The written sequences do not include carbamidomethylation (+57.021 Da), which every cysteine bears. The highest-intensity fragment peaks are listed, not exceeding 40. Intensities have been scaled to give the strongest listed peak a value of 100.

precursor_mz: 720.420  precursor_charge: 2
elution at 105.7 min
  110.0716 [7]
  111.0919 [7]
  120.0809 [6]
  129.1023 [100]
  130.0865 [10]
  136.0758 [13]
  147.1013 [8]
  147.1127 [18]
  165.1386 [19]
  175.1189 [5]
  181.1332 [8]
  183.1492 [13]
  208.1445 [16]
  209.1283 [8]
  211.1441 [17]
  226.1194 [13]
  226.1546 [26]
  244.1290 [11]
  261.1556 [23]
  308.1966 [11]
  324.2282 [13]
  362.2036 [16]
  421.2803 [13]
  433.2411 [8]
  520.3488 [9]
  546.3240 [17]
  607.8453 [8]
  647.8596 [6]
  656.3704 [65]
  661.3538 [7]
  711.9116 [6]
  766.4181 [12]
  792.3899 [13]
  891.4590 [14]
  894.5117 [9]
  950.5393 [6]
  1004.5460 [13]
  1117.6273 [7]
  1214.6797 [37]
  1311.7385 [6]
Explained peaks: 147.1127 y1 +K; 261.1556 y2 +N; 362.2036 y3 +T; 433.2411 y4 +A; 546.3240 y5 +L; 661.3538 y6 +D; 792.3899 y7 +M; 891.4590 y8 +V; 1004.5460 y9 +L; 1117.6273 y10 +L; 1214.6797 y11 +P; 607.8453 y11²⁺; 1311.7385 y12 +P; 656.3704 y12²⁺; 226.1546 b2 +KP; 894.5117 b8; 129.1023 y1-H2O; 130.0865 y1-NH3; 244.1290 y2-NH3; 647.8596 y12-NH3²⁺; 208.1445 b2-H2O; 209.1283 b2-NH3; 711.9116 parent-NH3²⁺; 183.1492 int. PL-CO; 211.1441 int. PL; 308.1966 int. PPL; 324.2282 int. PLL; 421.2803 int. PPLL; 520.3488 int. PPLLV
Best match: KPPLLVMDLATNK
Confidence in the match: 0.99
Matched intensity: 83%
Protein match: Uncharacterized protein (CHLRE_09g392282v5, A0A2K3DE97)
Residues: 553-565
Measured neutral mass: 1438.825 Da

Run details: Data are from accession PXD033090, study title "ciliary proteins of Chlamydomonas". Material from Chlamydomonas reinhardtii was analysed. enzyme=trypsin. These are HCD spectra acquired on Q Exactive HF.